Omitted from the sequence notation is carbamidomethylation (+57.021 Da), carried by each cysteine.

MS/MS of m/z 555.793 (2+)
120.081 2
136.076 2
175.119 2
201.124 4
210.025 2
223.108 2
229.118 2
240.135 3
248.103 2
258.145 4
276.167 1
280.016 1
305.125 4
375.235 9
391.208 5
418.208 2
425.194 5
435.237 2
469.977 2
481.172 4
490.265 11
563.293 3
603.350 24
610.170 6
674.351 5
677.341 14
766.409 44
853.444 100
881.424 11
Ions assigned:
853.444,y7
766.409,y6
603.350,y5
490.265,y4
375.235,y3
258.145,b3
201.124,int(SL)
240.135,b3-H2O
175.119,y1
136.076,immonium Y
229.118,int(LN[Deamidated])
276.167,y2
Proposed peptide: GSLSYLN[Deamidated]VTR
Conf.: 99%
Alternative assignments: nothing close
Monoisotopic mass: 1109.5717 Da | Cleavages seen: 7 of 9 | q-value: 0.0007 | Protein match: Cathepsin D (CTSD, P07339) | Protein positions: 257-266 | Residues the ladder does not order: G1-L3

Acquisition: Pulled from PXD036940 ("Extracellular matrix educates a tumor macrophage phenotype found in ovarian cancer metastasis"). The sample was taken from Homo sapiens. Recorded for this sample: clinical group: ovarian cancer metastasis; extract: ECM enrichment, urea solubilization, trypsin digest. Digestion enzyme: trypsin. Recorded on Q Exactive.